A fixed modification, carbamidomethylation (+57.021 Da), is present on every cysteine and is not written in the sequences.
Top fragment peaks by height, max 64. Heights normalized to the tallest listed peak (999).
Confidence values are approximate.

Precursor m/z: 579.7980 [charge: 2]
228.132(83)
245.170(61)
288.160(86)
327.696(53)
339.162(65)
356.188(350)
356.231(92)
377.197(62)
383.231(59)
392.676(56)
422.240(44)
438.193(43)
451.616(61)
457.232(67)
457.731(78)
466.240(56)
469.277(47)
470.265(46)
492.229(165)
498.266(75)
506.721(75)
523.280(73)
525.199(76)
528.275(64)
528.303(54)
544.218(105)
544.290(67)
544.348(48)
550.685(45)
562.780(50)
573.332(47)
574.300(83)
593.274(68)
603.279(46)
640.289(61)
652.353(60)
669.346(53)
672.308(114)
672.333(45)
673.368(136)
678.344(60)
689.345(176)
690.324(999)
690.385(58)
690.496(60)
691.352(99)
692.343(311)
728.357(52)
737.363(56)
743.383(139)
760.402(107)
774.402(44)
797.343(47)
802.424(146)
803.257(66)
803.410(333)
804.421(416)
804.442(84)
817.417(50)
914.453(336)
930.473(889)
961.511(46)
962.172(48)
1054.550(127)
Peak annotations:
* 377.197 = y3 +TEK
* 492.229 = y4 +N(deam)
* 593.274 = y5 +T
* 690.324 = y6 +P
* 803.410 = y7 +L
* 466.240 = y8^2 +Q
* 228.132 = b2 +NI
* 356.188 = b3 +Q
* 469.277 = b4 +L
* 672.308 = y6-H2O
* 914.453 = y8-NH3
* 457.232 = y8-H2O^2
* 457.731 = y8-NH3^2
* 339.162 = b3-NH3
* 544.218 = PTN(deam)TE internal
Peptide candidates:
* NIQLPTN(deam)TEK [98%]
Modifications: deamidation on N7
Theoretical neutral mass: 1157.5928 Da
Mass error: -9.8 ppm
Intensity explained: 38%
Backbone bonds with an ion: 6 of 9
Measured neutral mass: 1157.581 Da
Order not shown by the fragments: N1-I2, T8-K10

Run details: Digestion protease: trypsin. The mass spectrometer used was timsTOF Pro, with CID as the fragmentation method.